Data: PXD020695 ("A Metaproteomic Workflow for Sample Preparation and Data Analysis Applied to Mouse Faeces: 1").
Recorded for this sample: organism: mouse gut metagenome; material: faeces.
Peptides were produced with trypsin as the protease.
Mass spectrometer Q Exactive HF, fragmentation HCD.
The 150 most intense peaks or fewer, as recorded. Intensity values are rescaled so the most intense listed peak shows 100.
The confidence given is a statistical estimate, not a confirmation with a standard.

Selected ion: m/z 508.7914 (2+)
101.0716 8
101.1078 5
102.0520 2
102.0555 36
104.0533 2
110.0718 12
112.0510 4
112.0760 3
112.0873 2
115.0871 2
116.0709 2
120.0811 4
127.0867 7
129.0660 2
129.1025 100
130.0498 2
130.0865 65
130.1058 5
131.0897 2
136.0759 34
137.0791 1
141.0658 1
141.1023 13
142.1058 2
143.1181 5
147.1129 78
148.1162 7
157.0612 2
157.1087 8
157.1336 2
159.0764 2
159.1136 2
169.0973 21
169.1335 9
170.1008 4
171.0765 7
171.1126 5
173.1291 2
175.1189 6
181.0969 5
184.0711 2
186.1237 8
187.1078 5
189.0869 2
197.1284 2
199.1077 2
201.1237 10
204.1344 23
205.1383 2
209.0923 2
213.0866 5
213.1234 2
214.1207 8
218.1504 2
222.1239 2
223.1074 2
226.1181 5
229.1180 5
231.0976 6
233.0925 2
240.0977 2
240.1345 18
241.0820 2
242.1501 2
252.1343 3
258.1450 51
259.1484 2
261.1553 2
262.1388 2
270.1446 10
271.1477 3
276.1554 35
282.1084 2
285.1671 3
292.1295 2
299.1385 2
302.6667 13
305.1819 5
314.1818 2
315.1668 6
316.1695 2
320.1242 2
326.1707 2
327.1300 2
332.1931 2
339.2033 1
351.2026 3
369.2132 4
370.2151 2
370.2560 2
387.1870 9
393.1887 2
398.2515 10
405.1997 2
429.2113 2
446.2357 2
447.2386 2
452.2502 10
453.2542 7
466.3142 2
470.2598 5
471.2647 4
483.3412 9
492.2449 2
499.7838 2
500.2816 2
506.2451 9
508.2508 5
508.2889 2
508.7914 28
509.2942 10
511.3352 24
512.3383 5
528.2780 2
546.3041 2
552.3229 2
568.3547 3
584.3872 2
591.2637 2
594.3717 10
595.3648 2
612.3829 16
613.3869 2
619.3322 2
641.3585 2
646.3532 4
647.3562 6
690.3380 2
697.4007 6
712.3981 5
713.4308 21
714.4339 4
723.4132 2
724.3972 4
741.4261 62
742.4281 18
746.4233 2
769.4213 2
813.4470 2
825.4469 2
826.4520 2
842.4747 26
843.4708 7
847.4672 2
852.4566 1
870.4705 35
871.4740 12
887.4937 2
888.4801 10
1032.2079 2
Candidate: RQLITEEK - high, 99%
Monoisotopic mass: 1015.5662 Da
Precursor error: +2.0 ppm
Explained intensity: 62%
Bonds covered: 6 of 7
Observed mass: 1015.568 Da
Order not shown by the fragments: R1-Q2
Fragment matches: 147.1129: y1, 276.1554: y2, 405.1997: y3, 506.2451: y4, 619.3322: y5, 285.1671: b2, 398.2515: b3, 511.3352: b4, 612.3829: b5, 741.4261: b6, 870.4705: b7, 129.1025: y1-H2O, 130.0865: y1-NH3, 258.1450: y2-H2O, 387.1870: y3-H2O, 594.3717: b5-H2O, 723.4132: b6-H2O, 724.3972: b6-NH3, 852.4566: b7-H2O, 370.2560: a3, 483.3412: a4, 584.3872: a5, 713.4308: a6, 842.4747: a7, 499.7838: prec-H2O^2+, 500.2816: prec-NH3^2+, 508.7914: prec^2+, 213.0866: TE-H2O internal, 231.0976: TE internal, 242.1501: QL internal, 101.0716: immonium Q, 101.1078: immonium K, 102.0555: immonium E, 112.0873: immonium R-NH3, 130.1058: y1-H2O isotope, 131.0897: y1-NH3 isotope, 148.1162: y1 isotope, 259.1484: y2-H2O isotope, 509.2942: prec^2+ isotope, 512.3383: b4 isotope, 613.3869: b5 isotope, 714.4339: a6 isotope, 742.4281: b6 isotope, 843.4708: a7 isotope, 871.4740: b7 isotope